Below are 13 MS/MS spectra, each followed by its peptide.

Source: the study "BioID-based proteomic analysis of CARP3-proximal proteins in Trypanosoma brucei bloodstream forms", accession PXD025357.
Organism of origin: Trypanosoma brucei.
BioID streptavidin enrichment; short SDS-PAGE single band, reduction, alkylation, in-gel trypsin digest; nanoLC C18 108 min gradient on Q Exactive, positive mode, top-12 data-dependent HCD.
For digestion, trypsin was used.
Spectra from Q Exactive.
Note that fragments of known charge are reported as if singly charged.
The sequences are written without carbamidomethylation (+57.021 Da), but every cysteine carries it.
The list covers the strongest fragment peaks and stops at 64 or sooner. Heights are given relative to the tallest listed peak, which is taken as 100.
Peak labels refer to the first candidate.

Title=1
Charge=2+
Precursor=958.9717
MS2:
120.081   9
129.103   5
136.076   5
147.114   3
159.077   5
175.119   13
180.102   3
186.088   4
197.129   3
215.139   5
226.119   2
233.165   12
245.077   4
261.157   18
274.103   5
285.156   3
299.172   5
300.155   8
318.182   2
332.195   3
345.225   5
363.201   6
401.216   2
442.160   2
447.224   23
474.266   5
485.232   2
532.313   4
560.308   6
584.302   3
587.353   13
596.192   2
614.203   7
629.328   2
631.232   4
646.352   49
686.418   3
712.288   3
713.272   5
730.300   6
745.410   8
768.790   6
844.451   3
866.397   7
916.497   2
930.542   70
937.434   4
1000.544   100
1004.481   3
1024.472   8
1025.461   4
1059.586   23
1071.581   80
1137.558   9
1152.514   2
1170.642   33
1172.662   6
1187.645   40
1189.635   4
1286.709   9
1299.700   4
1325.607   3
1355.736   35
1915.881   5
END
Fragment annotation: 175.119: y1 | 345.225: y3 | 474.266: y4 | 587.353: y5 | 686.418: y6 | 930.542: y8 | 1059.586: y9 | 1187.645: y10 | 1286.709: y11 | 159.077: b2 | 274.103: b3 | 631.232: b7 | 730.300: b8 | 442.160: b5-H2O | 614.203: b7-NH3 | 712.288: b8-H2O | 713.272: b8-NH3 | 300.155: int. EAV | 120.081: Imm-F
Rank 1: SADEGGNVQEPFVLEAVR (99%)
Calculated mass: 1915.9276 Da; Precursor mass error: +0.7 ppm

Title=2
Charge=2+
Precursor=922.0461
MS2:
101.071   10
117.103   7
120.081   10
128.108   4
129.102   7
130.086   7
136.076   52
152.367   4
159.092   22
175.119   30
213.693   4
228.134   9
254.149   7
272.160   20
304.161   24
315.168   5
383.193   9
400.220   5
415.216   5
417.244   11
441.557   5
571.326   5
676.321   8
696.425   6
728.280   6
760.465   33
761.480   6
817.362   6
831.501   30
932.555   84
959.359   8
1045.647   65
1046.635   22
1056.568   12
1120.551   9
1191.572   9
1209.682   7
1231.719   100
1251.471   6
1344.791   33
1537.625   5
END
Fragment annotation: 175.119: y1 | 760.465: y6 | 831.501: y7 | 932.555: y8 | 1045.647: y9 | 1231.719: y10 | 1344.791: y11 | 228.134: b2 | 315.168: b3 | 254.149: int. SAL-H2O | 272.160: int. SAL | 400.220: int. QSAL | 101.071: Imm-Q | 136.076: Imm-Y | 159.092: Imm-W
Rank 1: VQSALLWLTAPVLLYR (99%)
Calculated mass: 1842.0767 Da; Precursor mass error: +0.5 ppm

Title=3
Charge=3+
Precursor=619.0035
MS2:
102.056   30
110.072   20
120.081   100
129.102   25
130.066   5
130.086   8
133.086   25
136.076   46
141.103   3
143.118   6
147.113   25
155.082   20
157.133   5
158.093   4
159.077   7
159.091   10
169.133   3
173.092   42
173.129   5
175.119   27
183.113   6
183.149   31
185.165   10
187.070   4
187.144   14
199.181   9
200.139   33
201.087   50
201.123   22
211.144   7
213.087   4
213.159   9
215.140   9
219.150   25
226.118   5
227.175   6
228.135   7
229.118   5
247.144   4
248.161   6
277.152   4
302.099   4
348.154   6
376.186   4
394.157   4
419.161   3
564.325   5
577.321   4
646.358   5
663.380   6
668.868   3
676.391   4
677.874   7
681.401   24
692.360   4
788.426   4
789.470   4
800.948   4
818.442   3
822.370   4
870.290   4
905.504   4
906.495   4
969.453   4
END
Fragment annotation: 147.113: y1 | 646.358: y12^2 | 227.175: b2 | 247.144: b4^2 | 564.325: b5 | 663.380: b6 | 905.504: b8 | 668.868: b12^2 | 129.102: y1-H2O | 130.086: y1-NH3 | 199.181: a2 | 102.056: Imm-E | 110.072: Imm-H
Rank 1: ILHEAVNKEKSSSADVK (90%)
Calculated mass: 1853.9847 Da; Precursor mass error: +2.1 ppm

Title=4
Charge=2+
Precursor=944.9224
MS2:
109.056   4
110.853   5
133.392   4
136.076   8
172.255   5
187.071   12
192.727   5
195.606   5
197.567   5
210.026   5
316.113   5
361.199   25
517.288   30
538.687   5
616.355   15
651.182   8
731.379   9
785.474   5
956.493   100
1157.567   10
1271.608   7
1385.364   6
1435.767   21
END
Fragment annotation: 361.199: y2 | 517.288: y4 | 616.355: y5 | 731.379: y6 | 956.493: y8 | 1157.567: y10 | 1271.608: y11 | 187.071: b2 | 316.113: b3
Rank 1: GEEAGSSNSNPQDVGVWR (99%)
Calculated mass: 1887.8347 Da; Precursor mass error: -2.4 ppm

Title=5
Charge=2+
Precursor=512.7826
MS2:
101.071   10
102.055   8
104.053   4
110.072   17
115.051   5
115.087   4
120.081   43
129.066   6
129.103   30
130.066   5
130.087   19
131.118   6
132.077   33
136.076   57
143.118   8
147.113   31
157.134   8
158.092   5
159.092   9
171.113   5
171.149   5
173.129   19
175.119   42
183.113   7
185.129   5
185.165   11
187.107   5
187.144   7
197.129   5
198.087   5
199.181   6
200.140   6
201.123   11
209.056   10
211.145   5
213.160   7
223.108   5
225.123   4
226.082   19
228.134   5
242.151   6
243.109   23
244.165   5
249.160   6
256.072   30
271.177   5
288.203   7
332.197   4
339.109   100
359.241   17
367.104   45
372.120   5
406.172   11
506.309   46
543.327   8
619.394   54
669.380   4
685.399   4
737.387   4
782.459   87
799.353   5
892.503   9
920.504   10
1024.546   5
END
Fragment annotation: 175.119: y1 | 288.203: y2 | 359.241: y3 | 506.309: y4 | 619.394: y5 | 782.459: y6 | 243.109: b2 | 406.172: b3 | 158.092: y1-NH3 | 271.177: y2-NH3 | 226.082: b2-NH3 | 157.134: int. AI-CO | 185.129: int. AI | 332.197: int. LFA | 101.071: Imm-Q | 120.081: Imm-F | 136.076: Imm-Y
Rank 1: NQYLFAIR (99%)
Calculated mass: 1023.5502 Da; Precursor mass error: +0.5 ppm

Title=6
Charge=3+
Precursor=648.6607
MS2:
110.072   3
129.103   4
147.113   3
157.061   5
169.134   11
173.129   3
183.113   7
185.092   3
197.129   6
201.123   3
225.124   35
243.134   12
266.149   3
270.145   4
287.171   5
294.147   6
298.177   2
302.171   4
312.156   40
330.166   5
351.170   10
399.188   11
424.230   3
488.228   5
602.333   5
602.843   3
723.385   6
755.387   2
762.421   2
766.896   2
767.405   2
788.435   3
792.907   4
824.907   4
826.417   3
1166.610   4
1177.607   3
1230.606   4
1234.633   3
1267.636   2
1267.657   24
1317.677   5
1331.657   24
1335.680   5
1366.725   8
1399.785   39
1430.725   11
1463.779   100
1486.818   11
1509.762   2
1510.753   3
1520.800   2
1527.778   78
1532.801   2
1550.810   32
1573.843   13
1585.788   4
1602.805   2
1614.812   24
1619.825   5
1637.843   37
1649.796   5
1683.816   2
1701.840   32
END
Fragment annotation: 147.113: y1 | 294.147: y2 | 351.170: y3 | 488.228: y4 | 826.417: y7 | 1230.606: y10 | 1331.657: y11 | 1430.725: y12 | 1527.778: y13 | 1614.812: y14 | 1701.840: y15 | 243.134: b2 | 330.166: b3 | 129.103: y1-H2O | 287.171: y3-CH4SO | 424.230: y4-CH4SO | 762.421: y7-CH4SO | 1166.610: y10-CH4SO | 1267.657: y11-CH4SO | 1366.725: y12-CH4SO | 1463.779: y13-CH4SO | 1509.762: y13-H2O | 1510.753: y13-NH3 | 755.387: y13-H2O^2 | 1550.810: y14-CH4SO | 1637.843: y15-CH4SO | 225.124: b2-H2O | 312.156: b3-H2O | 399.188: b4-H2O | 302.171: a3 | 169.134: int. PV-CO | 173.129: int. LS-CO | 183.113: int. LS-H2O | 185.092: int. SP | 197.129: int. PV | 201.123: int. LS | 298.177: int. PVT | 110.072: Imm-H
Rank 1: (ac)-SLSSPVTTM(ox)RPQLHGM(ox)K (99%)
Calculated mass: 1942.9605 Da; Precursor mass error: -0.1 ppm

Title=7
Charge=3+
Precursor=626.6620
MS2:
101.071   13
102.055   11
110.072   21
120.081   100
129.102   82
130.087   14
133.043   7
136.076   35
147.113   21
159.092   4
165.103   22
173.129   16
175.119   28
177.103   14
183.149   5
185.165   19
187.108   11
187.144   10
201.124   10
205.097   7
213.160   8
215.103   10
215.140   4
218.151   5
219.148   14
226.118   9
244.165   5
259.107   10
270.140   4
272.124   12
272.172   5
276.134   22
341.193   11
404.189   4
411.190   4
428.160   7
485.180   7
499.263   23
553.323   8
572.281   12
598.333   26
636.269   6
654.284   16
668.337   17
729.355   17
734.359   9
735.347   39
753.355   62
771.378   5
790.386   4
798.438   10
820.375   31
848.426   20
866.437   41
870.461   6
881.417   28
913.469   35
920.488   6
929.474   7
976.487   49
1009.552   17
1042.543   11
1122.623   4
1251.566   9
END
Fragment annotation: 147.113: y1 | 341.193: y3 | 499.263: y5 | 598.333: y6 | 913.469: y9 | 654.284: b6 | 753.355: b7 | 866.437: b8 | 129.102: y1-H2O | 130.087: y1-NH3 | 187.108: y2-NH3 | 636.269: b6-H2O | 735.347: b7-H2O | 848.426: b8-H2O | 110.072: Imm-H
Rank 1: DTNHSVVIVDSLVGTHGK (99%)
Calculated mass: 1876.9643 Da; Precursor mass error: -0.1 ppm

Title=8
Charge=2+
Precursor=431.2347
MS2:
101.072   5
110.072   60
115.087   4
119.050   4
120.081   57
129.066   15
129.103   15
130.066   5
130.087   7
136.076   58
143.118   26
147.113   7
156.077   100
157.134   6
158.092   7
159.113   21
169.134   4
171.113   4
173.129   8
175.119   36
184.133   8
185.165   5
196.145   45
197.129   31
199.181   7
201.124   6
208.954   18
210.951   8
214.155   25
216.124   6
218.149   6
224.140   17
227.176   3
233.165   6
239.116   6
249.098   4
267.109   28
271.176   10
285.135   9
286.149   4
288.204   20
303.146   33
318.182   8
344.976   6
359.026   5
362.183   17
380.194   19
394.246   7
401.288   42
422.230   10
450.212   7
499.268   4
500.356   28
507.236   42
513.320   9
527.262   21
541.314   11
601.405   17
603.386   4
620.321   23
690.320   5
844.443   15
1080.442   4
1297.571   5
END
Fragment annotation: 156.077: y1 | 303.146: y2 | 450.212: y3 | 507.236: y4 | 620.321: y5 | 285.135: y2-H2O | 224.140: b2-H2O | 394.246: b4-H2O | 541.314: b5-H2O | 101.072: a1 | 214.155: a2 | 422.230: precursor-H2O^2 | 318.182: int. IGF | 110.072: Imm-H | 120.081: Imm-F
Rank 1: QIIGFFH (99%)
Calculated mass: 860.4545 Da; Precursor mass error: +0.4 ppm

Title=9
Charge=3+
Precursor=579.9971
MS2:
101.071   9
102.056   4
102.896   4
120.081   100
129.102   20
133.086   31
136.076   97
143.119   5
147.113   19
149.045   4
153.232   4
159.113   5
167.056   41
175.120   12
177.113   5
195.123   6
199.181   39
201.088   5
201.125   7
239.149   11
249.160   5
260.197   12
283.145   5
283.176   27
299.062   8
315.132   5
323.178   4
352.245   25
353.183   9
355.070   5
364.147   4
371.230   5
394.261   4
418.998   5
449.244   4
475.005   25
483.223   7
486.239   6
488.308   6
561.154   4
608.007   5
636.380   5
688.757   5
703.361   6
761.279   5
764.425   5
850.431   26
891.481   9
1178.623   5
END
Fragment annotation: 147.113: y1 | 260.197: y2 | 195.123: y3^2 | 488.308: y4 | 891.481: y7 | 1178.623: y10 | 129.102: y1-H2O | 371.230: y3-H2O | 199.181: a2 | 101.071: Imm-Q | 102.056: Imm-E | 120.081: Imm-F
Rank 1: LISVFSTVQQFVELK (90%)
Calculated mass: 1736.9713 Da; Precursor mass error: -1.0 ppm

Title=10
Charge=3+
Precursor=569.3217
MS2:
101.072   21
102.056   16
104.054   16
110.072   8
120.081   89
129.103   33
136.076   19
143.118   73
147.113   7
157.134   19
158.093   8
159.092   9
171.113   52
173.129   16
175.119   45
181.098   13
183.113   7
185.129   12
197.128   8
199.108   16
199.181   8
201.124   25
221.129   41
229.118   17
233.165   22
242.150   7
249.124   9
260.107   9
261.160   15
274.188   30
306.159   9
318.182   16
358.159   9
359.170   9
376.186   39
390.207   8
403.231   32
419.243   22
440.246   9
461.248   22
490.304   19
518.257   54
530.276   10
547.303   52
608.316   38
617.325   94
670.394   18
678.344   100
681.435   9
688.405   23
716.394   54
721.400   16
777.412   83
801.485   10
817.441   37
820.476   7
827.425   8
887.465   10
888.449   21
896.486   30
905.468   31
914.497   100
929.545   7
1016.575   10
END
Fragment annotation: 175.119: y1 | 306.159: y2 | 419.243: y3 | 547.303: y4 | 678.344: y5 | 777.412: y6 | 905.468: y7 | 249.124: b2 | 490.304: b4 | 688.405: b6 | 801.485: b7 | 929.545: b8 | 158.093: y1-NH3 | 530.276: y4-NH3 | 888.449: y7-NH3 | 670.394: b6-H2O | 221.129: a2 | 101.072: Imm-Q | 104.054: Imm-M | 120.081: Imm-F
Rank 1: TFKLPTLQVMQLMR (99%)
Calculated mass: 1704.9419 Da; Precursor mass error: +0.8 ppm

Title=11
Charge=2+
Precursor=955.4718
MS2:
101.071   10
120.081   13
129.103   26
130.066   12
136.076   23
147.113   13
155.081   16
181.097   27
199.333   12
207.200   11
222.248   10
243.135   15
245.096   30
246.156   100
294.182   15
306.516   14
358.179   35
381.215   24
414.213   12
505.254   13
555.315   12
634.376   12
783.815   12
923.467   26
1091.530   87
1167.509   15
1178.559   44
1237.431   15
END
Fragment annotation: 246.156: y2 | 1091.530: y9 | 1178.559: y10 | 245.096: b2 | 358.179: b3 | 505.254: b4 | 181.097: b2-CH4SO | 294.182: b3-CH4SO | 923.467: precursor-CH4SO^2 | 101.071: Imm-Q | 120.081: Imm-F | 136.076: Imm-Y
Rank 1: M(ox)PIFVQSPEDYILDAR (90%)
Calculated mass: 1908.9292 Da; Precursor mass error: -0.1 ppm

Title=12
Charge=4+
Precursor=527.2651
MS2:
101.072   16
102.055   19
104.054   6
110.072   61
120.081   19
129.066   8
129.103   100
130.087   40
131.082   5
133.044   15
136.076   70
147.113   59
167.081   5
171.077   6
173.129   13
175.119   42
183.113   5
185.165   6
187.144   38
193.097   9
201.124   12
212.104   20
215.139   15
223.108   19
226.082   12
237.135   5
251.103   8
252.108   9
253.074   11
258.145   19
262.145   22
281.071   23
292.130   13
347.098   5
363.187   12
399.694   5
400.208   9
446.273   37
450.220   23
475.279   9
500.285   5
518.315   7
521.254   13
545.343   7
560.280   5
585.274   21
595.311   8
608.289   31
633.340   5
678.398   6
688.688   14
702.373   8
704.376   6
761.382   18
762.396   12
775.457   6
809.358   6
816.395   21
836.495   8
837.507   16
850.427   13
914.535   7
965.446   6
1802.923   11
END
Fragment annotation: 147.113: y1 | 262.145: y2 | 363.187: y3 | 450.220: y4 | 521.254: y5 | 608.289: y6 | 850.427: y8 | 965.446: y9 | 129.103: y1-H2O | 130.087: y1-NH3 | 585.274: b5-NH3 | 102.055: Imm-E | 104.054: Imm-M
Rank 1: KVMENPNVTKDELSASTDK (90%)
Calculated mass: 2105.0310 Da; Precursor mass error: +0.1 ppm

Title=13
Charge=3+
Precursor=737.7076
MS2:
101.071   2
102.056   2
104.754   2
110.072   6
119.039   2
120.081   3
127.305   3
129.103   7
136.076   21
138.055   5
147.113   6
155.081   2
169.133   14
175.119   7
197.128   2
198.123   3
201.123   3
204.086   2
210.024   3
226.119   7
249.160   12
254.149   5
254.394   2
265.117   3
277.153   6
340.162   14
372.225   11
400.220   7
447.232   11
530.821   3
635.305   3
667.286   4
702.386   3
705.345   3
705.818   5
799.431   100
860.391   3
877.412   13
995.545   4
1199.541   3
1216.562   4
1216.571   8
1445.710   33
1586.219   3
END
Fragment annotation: 147.113: y1 | 372.225: y3 | 702.386: y6 | 799.431: y7 | 400.220: y7^2 | 995.545: y9 | 667.286: b6 | 877.412: b8 | 1216.571: b11 | 129.103: y1-H2O | 860.391: b8-NH3 | 1199.541: b11-NH3 | 102.056: a1 | 169.133: int. PV-CO | 197.128: int. PV | 198.123: int. PQ-CO | 226.119: int. PQ | 340.162: int. PQN | 101.071: Imm-Q | 110.072: Imm-H
Rank 1: ENQSAHPLPQNPVPTQTPQK (90%)
Calculated mass: 2210.1080 Da; Precursor mass error: -3.2 ppm